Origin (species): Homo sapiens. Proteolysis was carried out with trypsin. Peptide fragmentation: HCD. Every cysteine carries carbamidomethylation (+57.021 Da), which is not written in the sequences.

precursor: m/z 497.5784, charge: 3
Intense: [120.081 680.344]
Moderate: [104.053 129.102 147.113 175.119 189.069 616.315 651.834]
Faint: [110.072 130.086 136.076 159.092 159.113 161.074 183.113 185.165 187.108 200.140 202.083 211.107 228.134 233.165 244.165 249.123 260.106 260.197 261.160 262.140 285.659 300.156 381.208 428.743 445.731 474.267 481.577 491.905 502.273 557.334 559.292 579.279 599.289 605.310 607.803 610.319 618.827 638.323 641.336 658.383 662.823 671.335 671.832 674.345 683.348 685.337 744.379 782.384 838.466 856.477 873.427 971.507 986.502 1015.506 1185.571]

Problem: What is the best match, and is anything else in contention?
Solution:
* MGANNLERMGLER (99%)

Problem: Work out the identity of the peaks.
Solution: {"104.053": "imm(M)", "161.074": "a2", "175.119": "y1", "189.069": "b2", "200.140": "int(NL-CO)", "228.134": "int(NL)", "260.106": "b3", "300.156": "int(GLE)", "381.208": "y6(2+)", "445.731": "y7(2+)", "474.267": "y4", "491.905": "precursor-NH3(3+)", "502.273": "y8(2+)", "559.292": "y9(2+)", "605.310": "y5", "607.803": "y10-NH3(2+)", "616.315": "y10(2+)", "651.834": "y11(2+)", "671.335": "y12-H2O(2+)", "671.832": "y12-NH3(2+)", "680.344": "y12(2+)", "744.379": "y6-NH3", "873.427": "y7-NH3", "986.502": "y8-NH3"}